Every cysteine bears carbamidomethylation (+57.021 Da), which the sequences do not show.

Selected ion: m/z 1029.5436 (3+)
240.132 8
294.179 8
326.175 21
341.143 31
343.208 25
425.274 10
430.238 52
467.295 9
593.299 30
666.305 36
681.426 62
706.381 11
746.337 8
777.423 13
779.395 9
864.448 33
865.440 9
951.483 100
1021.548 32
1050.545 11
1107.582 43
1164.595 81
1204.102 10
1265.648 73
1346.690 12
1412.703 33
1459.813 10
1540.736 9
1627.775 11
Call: KQPITLPGADPLDISQFTGGVSSALYSPAR - 99%
Chemical formula: C138H220N36O44
Calculated monoisotopic mass: 3085.6084 Da
Cleavages seen: 17 of 29
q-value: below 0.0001
Precursor neutral mass: 3085.609 Da
Explained peaks: b2-NH3+ at 240.132; y3-NH3+ at 326.175; int PGAD at 341.143; y3+ at 343.208; int PITL at 425.274; y4+ at 430.238; b4+ at 467.295; y5+ at 593.299; b6+ at 681.426; y6+ at 706.381; y7+ at 777.423; y8+ at 864.448; y9+ at 951.483; b10+ at 1021.548; y10+ at 1050.545; y11+ at 1107.582; y12+ at 1164.595; y13+ at 1265.648; y14+ at 1412.703; b14+ at 1459.813; y15+ at 1540.736; y16+ at 1627.775

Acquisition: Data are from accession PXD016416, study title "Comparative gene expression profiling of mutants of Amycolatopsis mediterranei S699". The sample was prepared from Amycolatopsis mediterranei S699. The proteins were cleaved with trypsin. The data come from Q Exactive.